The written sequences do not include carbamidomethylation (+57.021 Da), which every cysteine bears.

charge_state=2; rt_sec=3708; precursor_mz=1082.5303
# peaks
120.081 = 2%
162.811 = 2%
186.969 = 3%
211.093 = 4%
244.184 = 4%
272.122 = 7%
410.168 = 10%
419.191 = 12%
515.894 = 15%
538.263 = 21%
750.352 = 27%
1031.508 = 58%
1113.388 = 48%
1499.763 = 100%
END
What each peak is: 120.081 F immonium | 272.122 int(DGV) | 410.168 b(3) | 419.191 int(FDGV) | 1031.508 y(10) | 1499.763 y(16)
Best match: FFDGVVPGATAAGQAEAEELGK
Chance of being right: 0.60
Could also be: none of these (0.40)
Observed mass: 2163.046 Da

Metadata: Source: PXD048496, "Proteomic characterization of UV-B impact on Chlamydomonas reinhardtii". Taxon: Chlamydomonas reinhardtii. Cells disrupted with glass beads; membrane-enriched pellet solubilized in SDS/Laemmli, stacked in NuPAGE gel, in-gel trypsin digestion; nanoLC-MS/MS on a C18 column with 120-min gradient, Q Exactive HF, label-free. The sample: material: cells, membrane-enriched pellet; treatment: UV-B; time: 16 h; medium: High Salt Medium. Digestion protease: trypsin. Note that the instrument was Q Exactive HF.